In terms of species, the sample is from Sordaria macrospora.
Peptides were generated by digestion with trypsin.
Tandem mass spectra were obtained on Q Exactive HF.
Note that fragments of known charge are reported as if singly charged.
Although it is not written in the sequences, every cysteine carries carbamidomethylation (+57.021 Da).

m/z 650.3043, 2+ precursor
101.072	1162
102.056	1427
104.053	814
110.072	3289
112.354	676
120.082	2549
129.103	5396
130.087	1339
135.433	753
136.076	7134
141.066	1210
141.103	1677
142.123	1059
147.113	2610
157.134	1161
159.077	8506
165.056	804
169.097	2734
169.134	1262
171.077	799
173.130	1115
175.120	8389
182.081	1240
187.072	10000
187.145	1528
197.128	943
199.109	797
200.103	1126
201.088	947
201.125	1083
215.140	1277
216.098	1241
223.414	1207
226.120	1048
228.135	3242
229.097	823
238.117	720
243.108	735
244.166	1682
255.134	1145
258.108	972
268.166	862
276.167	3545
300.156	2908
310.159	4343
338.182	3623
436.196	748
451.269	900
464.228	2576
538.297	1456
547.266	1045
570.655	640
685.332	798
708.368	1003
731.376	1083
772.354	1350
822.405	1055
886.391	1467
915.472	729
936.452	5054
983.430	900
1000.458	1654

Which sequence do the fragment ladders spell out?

Taking the precursor at m/z 650.3043 with its charge of 2+, we get a neutral mass of 1298.594 Da.

y series | from C-terminus | start H2O + H+ (19.018):
y1 175.120: +156.102 = R
y2 338.182: +163.062 = Y
y3 451.269: +113.087 = L/I
y4 538.297: +87.028 = S
y5 685.332: +147.035 = M(+15.99)
y6 772.354: +87.022 = S
y7 886.391: +114.037 = N
Taking the last y ion from MH+ leaves 413.21 = residues not identified by this step

b series, reading in from the N-terminus, initial value a proton (1.007):
b ion 187.072: +186.065 = possibly W, or A + D, or E + G (order not shown)
b ion 300.156: +113.084 = L/I

Joining the ladders at b 300.156 and y 886.391: 114.06 = N

What the steps support is [gap 186.065]LNNSM(ox)SLYR; they leave the rest open. Mass does not tell L from I, so L stands for either.

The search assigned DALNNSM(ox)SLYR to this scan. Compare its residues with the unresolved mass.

DA accounts for the 186.065 gap (calc. 186.064).
Total: 1298.593 Da calculated, 1298.594 Da from the precursor.

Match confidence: very strong
Fragment assignments:
immonium M: 104.053
immonium Y: 136.076
a2+: 159.077
y1+: 175.120
b2+: 187.072
b3+: 300.156
y2+: 338.182
y3+: 451.269
y4+: 538.297
y5+: 685.332
y6-CH4SO+: 708.368
y6+: 772.354
y7+: 886.391
y8-CH4SO+: 936.452
y8-NH3+: 983.430
y8+: 1000.458